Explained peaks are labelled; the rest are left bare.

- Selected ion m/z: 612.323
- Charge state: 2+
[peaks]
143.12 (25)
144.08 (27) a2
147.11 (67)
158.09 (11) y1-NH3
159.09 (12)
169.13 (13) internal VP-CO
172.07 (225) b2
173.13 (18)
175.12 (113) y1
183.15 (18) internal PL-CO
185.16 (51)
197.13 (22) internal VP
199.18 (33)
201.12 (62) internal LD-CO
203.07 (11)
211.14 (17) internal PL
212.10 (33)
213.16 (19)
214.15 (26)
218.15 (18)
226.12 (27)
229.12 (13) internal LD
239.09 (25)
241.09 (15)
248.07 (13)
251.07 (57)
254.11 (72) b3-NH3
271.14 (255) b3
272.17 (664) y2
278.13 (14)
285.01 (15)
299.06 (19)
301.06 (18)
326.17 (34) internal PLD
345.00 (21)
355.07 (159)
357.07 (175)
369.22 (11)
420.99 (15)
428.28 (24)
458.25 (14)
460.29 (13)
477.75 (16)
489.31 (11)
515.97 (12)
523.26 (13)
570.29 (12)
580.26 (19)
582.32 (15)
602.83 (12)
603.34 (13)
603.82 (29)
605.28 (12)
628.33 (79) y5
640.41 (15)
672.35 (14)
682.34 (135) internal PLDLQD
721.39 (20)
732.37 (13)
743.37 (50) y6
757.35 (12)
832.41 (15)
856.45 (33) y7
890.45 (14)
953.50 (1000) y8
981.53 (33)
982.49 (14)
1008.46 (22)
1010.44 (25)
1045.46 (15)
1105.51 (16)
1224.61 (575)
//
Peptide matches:
  NGVPLDLQDPR, probability 0.99
Modifications: none
Elemental formula: C52H86N16O18
Calculated monoisotopic mass: 1222.6306 Da
Explained intensity: 60%
Backbone bonds with an ion: 7 of 10
From protein: Nephrin (NPHS1, O60500)
Protein positions: 878-888
Measured neutral mass: 1222.631 Da

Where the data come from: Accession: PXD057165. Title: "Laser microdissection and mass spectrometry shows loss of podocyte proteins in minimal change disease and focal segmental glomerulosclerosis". The specimen is from Homo sapiens. Sample details: material: kidney glomeruli (laser-microdissected, FFPE biopsy); clinical group: control (time zero kidney transplant). Proteins were cut into peptides with trypsin. Instrument used: Q Exactive.